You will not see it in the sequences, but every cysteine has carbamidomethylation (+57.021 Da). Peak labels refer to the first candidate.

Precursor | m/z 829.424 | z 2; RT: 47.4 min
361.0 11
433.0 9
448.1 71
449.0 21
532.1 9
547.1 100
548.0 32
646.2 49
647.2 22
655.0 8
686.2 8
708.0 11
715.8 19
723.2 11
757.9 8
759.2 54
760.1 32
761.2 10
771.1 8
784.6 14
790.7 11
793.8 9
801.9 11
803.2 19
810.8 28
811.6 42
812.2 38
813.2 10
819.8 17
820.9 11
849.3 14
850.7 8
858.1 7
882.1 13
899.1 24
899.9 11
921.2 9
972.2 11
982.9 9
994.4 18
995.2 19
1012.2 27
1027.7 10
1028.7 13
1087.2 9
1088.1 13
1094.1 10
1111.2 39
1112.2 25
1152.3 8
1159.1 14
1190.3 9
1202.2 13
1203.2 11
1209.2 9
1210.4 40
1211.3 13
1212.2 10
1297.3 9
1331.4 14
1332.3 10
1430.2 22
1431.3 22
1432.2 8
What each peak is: 547.1 y5, 448.1 y4, 759.2 y7, 646.2 y6, 1210.4 b11, 1111.2 b10, 548.0 y5+i, 760.1 y7+i, 1012.2 b9, 1112.2 b10+i, 899.1 b8, 647.2 y6+i, 449.0 y4+i, 995.2 b9-NH3, 715.8 y13^2, 1331.4 y12, 882.1 b8-NH3, 1211.3 b11+i, 1202.2 y11, 1203.2 y11+i, 361.0 y3, 899.9 b8+i, 972.2 y9, 1332.3 y12+i, 1087.2 y10, 1297.3 b12, 686.2 b6, 858.1 y8
Proposed peptide: VQVEDDNVLVVSGER [99%]
Formula: C69H116N20O27; Monoisotopic mass: 1656.8319 Da; Share of listed intensity explained: 59%; Bond coverage: 11 of 14; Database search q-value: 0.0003; Observed mass: 1656.833 Da; Stretches of unproven order: V1-Q2, G13-R15

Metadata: Protease: trypsin. Fragmentation | CID. Fragment m/z values are accurate only to about 0.5.